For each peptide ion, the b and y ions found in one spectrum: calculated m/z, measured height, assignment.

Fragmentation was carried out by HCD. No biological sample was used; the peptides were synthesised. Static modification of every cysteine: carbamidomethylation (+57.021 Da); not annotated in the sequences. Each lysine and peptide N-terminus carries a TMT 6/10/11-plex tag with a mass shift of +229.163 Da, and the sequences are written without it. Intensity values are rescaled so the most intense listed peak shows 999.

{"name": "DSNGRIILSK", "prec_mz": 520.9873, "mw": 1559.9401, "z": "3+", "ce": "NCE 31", "peak_list": {"380.201": [999, "b_5++"],"463.308": [500, "y_2"],"576.392": [500, "y_3"],"608.882": [500, "y_9++"]}}

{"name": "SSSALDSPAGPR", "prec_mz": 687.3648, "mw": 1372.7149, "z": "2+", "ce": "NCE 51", "peak_list": {"175.119": [410, "y_1"],"272.172": [200, "y_2"],"317.202": [420, "b_1"],"329.193": [210, "y_3"],"400.230": [70, "y_4"],"404.234": [360, "b_2"],"491.266": [759, "b_3"],"497.283": [270, "y_5"],"562.303": [999, "b_4"],"584.315": [979, "y_6"],"675.387": [250, "b_5"],"699.342": [50, "y_7"],"790.414": [709, "b_6"],"812.426": [20, "y_8"],"877.446": [120, "b_7"],"883.463": [20, "y_9"],"970.495": [10, "y_10"],"1057.527": [10, "y_11"]}}

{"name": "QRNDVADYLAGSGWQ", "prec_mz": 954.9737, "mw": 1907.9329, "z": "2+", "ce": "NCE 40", "peak_list": {"147.076": [260, "y_1"],"333.156": [60, "y_2"],"358.229": [40, "b_1"],"514.770": [999, "b_7++"],"596.301": [240, "b_8++"],"628.373": [30, "b_3"],"652.843": [110, "b_9++"],"688.362": [40, "b_10++"],"716.873": [40, "b_11++"],"743.400": [220, "b_4"],"842.468": [30, "b_5"],"913.505": [40, "b_6"],"1028.532": [390, "b_7"],"1191.596": [60, "b_8"],"1304.680": [20, "b_9"],"1576.792": [20, "b_13"]}}

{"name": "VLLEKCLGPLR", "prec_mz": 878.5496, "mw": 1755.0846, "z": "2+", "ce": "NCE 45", "peak_list": {"175.119": [500, "y_1"],"288.203": [20, "y_2"],"329.239": [999, "b_1"],"385.256": [130, "y_3"],"442.277": [130, "y_4"],"442.323": [639, "b_2"],"521.357": [50, "b_5++"],"536.829": [20, "y_7++"],"601.373": [110, "b_6++"],"657.915": [50, "b_7++"],"684.449": [350, "b_4"],"686.425": [80, "b_8++"],"714.434": [10, "y_10++"],"715.392": [120, "y_6"],"1041.707": [50, "b_5"],"1072.650": [220, "y_7"],"1201.693": [120, "y_8"],"1314.776": [120, "y_9"],"1427.861": [160, "y_10"]}}

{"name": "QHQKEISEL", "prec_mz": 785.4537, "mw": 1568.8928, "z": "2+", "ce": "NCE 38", "peak_list": {"358.229": [420, "b_1"],"490.806": [220, "b_4++"],"495.288": [290, "b_2"],"555.327": [999, "b_5++"],"606.843": [100, "y_8++"],"611.869": [490, "b_6++"],"623.346": [190, "b_3"],"655.385": [270, "b_7++"],"719.906": [390, "b_8++"],"947.561": [190, "y_6"],"1075.620": [130, "y_7"],"1212.679": [220, "y_8"]}}